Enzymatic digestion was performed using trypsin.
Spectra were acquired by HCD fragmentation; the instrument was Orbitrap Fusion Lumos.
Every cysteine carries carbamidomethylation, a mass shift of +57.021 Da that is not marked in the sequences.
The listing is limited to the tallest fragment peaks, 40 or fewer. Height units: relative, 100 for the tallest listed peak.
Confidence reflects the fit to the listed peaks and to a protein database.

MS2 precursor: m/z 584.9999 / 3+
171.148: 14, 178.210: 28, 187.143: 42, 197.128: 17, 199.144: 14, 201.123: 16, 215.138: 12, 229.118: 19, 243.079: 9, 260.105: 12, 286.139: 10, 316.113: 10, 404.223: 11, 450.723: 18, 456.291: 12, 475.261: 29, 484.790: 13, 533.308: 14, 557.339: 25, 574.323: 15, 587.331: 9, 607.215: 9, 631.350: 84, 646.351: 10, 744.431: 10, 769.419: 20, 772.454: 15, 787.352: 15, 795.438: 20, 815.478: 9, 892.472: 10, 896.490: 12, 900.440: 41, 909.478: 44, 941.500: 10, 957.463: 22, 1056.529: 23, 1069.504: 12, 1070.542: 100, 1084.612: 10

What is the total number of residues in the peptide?
Number of residues: 17.

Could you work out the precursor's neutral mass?
The value is 1751.978 Da, the product of (m/z − 1.00728) and 3.

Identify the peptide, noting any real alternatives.
VVLLDEPTAALGVAQTR
Confidence: 0.99

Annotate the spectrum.
404.223 [y3] | 475.261 [y4] | 574.323 [y5] | 631.350 [y6] | 744.431 [y7] | 815.478 [y8] | 1084.612 [y11] | 199.144 [b2] | 769.419 [y15-NH3++] | 171.148 [a2]
Probable co-eluting peptide: VCNYVSWIK/2 at m/z 584.79, with 260.105 [b2] | 533.308 [y4] | 795.438 [y6] | 909.478 [y7] | 1069.504 [y8]